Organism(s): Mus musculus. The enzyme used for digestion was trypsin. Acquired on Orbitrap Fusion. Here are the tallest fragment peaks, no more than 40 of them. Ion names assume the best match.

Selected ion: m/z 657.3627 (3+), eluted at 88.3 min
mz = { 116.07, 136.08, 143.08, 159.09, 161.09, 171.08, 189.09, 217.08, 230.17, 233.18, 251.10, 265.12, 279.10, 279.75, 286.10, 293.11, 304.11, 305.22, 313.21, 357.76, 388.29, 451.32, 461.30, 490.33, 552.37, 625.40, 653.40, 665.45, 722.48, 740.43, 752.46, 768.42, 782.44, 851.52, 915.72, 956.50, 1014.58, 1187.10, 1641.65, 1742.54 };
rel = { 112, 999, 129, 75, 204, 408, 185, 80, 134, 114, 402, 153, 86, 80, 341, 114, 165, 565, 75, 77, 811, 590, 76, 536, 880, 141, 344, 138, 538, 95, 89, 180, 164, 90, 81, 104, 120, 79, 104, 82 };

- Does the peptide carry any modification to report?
  Yes (a TMTpro tag on K6 and a TMTpro tag on K12).

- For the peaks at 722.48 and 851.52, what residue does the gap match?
  The peaks are 129.04 apart, matching glutamate (E) with residue mass 129.04.

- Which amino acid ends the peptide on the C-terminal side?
  Lysine, i.e. K.

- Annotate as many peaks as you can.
  451.32 y1 +K(+304.21), 552.37 y2 +T, 665.45 y3 +L, 722.48 y4 +G, 851.52 y5 +E, 1014.58 y6 +Y, 752.46 y8++ +GK(+304.21), 189.09 b2 +ST, 304.11 b3 +D, 956.50 b6 +YGK(+304.21), 171.08 b2-H2O, 286.10 b3-H2O, 161.09 a2, 217.08 int(TD), 251.10 int(DY-CO), 265.12 int(YE-CO), 279.10 int(DY), 293.11 int(YE), 490.33 int(GK(+304.21)), 653.40 int(YGK(+304.21)), 768.42 int(DYGK(+304.21)), 782.44 int(GK(+304.21)YE), 136.08 immonium Y, 305.22 tag ion

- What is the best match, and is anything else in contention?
  STDYGK(+304.21)YEGLTK(+304.21)
Estimated confidence: very high, 99%